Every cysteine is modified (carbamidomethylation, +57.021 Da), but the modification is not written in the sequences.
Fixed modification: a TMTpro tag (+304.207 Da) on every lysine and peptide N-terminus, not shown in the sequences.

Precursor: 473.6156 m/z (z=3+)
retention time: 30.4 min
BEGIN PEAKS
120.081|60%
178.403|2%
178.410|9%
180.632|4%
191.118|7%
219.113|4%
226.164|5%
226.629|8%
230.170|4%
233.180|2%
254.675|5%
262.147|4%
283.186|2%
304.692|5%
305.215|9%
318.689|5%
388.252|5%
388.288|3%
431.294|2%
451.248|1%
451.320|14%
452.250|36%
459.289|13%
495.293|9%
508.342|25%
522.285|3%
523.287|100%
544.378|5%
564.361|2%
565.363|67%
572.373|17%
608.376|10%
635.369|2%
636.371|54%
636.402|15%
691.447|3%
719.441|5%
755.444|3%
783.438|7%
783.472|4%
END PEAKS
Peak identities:
ion	m/z
y1	451.32
y1++	226.16
y2	508.34
y2++	254.68
y3	565.36
y3++	283.19
y4	636.40
y5	783.47
b1	452.25
b2	523.29
b3	636.37
b4	783.44
b2-CH4SO	459.29
b3-CH4SO	572.37
b4-CH4SO	719.44
a2	495.29
a3	608.38
a4	755.44
int(FA-CO)	191.12
int(FA)	219.11
immonium F	120.08
whole tag	305.22
Best hit: M(ox)ALFAGGK (confidence 99%)
Modifications: oxidation on M1
Formula: C52[13C]14H109N11[15N]4O16S
Calculated monoisotopic mass: 1417.8249 Da
Explained intensity: 87%
Protein's organism: Homo sapiens
Stretches of unproven order: none

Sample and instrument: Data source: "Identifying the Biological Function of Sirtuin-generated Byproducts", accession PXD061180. Sample species: Homo sapiens. Conditions of this sample: strain: HCT116; material: cell lysate; extract: soluble fraction after 48-58 °C heat gradient; multiplexed treatments: water control, O-acetyl-ADP-ribose, ADP-ribose, nicotinamide, NAD, AMP (1 mM each). Proteins were cut into peptides with trypsin. The instrument in this experiment was Orbitrap Fusion Lumos; ions were fragmented by HCD.